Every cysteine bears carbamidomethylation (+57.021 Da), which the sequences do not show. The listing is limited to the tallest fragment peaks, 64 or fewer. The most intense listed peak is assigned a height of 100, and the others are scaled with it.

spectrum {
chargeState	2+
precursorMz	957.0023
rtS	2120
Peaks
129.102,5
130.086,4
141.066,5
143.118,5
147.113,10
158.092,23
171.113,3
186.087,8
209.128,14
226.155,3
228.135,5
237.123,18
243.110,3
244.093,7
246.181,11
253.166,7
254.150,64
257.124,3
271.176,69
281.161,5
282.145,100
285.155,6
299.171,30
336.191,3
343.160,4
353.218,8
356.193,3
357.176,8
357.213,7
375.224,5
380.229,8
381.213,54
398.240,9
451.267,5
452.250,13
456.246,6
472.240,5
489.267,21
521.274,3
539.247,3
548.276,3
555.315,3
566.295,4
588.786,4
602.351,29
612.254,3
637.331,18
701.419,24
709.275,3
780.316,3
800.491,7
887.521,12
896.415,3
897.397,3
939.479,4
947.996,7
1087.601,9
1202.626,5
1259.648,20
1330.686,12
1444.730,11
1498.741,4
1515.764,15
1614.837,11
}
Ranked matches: unknown

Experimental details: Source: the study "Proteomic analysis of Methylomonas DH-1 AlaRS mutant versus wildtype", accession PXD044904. Origin (species): Methylomonas sp. Experimental condition: strain: DH-1; material: cells; medium: nitrate mineral salts medium with 20% methane. Digestion enzyme: trypsin. Mass spectrometer: Q Exactive Plus. Fragmentation method: HCD.